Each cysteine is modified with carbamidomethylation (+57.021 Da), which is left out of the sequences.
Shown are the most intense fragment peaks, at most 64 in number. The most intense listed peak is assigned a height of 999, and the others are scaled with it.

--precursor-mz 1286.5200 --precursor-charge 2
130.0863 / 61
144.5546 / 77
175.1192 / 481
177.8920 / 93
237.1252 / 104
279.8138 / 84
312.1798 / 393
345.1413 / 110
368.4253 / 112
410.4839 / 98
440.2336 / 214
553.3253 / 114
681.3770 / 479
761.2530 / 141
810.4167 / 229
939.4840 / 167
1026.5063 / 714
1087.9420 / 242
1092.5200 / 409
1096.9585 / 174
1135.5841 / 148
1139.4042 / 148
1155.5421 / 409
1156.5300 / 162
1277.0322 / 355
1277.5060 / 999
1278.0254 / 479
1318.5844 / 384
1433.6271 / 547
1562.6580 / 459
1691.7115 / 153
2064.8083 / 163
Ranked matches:
- YTDQGGEEEEDYESEEQLQHR isolated at M+1 0.80
- YTDQ[+0.9840]GGEEEEDYESEEQLQHR 0.10
Taxon: Homo sapiens
Observed mass: 2571.025 Da (M+1 peak)
Identified fragments under the best match: 175.1192 y1, 312.1798 y2, 440.2336 y3, 553.3253 y4, 681.3770 y5, 810.4167 y6, 1026.5063 y8, 1155.5421 y9, 1318.5844 y10, 1433.6271 y11, 1562.6580 y12, 1691.7115 y13, 1087.9420 y18-NH3++, 237.1252 a2, 1277.0322 prec-H2O++, 1277.5060 prec-NH3++, 345.1413 int TDQ

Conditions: Sample from Homo sapiens. Experimental condition: run type: fraction series; strain: HEK293; material: cells; dose: 250 µg peptide; fraction: 01. Enzyme used for proteolysis: trypsin. The peptide ions were fragmented by HCD.